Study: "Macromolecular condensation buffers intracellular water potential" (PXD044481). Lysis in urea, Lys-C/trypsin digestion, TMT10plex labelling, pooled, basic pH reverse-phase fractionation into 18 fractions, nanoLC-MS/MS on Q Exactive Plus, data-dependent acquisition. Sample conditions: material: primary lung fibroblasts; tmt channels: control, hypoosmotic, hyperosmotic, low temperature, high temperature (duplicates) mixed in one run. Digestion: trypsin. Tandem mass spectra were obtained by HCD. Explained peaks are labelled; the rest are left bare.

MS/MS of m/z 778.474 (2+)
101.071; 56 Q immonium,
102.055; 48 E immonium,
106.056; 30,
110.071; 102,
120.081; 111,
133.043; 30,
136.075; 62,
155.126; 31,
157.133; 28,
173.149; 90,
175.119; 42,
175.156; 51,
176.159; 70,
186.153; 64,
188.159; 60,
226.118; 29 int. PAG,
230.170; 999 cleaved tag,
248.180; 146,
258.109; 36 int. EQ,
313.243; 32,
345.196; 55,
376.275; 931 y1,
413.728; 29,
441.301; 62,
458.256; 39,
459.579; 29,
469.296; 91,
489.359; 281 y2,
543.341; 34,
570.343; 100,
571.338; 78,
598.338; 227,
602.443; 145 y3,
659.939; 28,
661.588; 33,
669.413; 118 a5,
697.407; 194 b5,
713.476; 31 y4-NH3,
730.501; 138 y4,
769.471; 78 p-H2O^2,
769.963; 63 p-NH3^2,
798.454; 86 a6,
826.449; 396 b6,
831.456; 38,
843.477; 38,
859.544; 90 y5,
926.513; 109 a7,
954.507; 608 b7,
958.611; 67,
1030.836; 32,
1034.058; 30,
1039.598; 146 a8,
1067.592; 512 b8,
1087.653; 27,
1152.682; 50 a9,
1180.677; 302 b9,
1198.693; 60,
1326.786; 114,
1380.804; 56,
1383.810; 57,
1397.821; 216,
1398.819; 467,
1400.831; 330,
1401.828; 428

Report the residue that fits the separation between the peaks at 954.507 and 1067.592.
The gap equals 113.085 and corresponds to leucine or isoleucine (L/I), which has a residue mass of 113.084.

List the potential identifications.
(tmt)-EPAGLEQILK(tmt) 0.95

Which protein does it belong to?
Importin-4 (Ipo4, Q8VI75), residues 2 to 11.

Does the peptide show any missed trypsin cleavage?
Missed cleavages: none.